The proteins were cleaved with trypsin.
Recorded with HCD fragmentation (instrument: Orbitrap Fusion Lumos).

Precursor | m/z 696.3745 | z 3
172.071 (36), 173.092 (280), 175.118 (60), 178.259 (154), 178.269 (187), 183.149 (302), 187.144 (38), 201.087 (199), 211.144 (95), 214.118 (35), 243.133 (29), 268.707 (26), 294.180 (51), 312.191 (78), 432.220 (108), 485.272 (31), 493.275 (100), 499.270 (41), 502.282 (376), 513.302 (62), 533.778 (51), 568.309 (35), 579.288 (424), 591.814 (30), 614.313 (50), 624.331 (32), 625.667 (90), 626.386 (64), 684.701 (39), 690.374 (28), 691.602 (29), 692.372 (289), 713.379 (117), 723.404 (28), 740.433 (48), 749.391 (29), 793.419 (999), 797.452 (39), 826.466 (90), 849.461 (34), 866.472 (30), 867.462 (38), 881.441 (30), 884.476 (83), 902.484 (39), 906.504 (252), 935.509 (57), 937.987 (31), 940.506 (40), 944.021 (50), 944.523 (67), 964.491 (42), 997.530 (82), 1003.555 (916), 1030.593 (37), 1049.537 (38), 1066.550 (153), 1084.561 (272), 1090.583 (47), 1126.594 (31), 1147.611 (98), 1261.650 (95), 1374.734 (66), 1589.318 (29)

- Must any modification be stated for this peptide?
  Yes, it is modified: deamidation on N3.

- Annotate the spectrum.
  172.071 int NG, 173.092 a2, 175.118 y1, 183.149 int PI-CO, 201.087 b2, 211.144 int PI, 294.180 int PIT-H2O, 312.191 int PIT, 432.220 y3, 493.275 y8-H2O++, 499.270 b10++, 502.282 y8++, 533.778 b11-H2O++, 579.288 y4, 614.313 b6, 690.374 precursor-H2O+++, 692.372 y5, 713.379 b7, 793.419 y6, 826.466 b8, 906.504 y7, 935.509 y17-NH3++, 940.506 b9, 944.021 y17++, 944.523 y17++ isotope, 997.530 b10, 1003.555 y8, 1066.550 b11-H2O, 1084.561 b11, 1090.583 y9, 1147.611 y10, 1261.650 y11, 1374.734 y12

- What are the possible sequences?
  AEN(+0.98)GKLVINGSPITIFQER [0.95]

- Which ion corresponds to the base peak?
  m/z 793.419 = y6; the last 6 residues (TIFQER), charge 1+.